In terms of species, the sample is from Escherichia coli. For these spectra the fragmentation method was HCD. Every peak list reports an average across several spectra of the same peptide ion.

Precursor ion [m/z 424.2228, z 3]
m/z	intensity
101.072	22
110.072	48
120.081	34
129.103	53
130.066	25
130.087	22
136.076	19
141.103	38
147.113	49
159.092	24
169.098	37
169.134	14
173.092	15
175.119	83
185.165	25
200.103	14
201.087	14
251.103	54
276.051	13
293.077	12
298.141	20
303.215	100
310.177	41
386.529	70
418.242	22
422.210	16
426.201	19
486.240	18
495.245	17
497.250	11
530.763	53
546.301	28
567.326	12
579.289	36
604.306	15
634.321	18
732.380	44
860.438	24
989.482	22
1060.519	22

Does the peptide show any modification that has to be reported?
No modification to report.

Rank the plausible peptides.
1. IPAEQWQDKR (confidence 99%)

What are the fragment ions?
- 303.215: y2
- 175.119: y1
- 386.529: y9³⁺
- 530.763: y8²⁺
- 732.380: y5
- 141.103: PA-CO internal
- 169.098: PA internal
- 579.289: y9²⁺
- 546.301: y4
- 159.092: W immonium
- 860.438: y6
- 989.482: y7
- 418.242: y3
- 1060.519: y8
- 101.072: Q immonium
- 298.141: PAE internal
- 426.201: PAEQ internal
- 486.240: y7-H2O²⁺
- 495.245: y7²⁺
- 422.210: y6-NH3²⁺
- 173.092: AE-CO internal
- 201.087: AE internal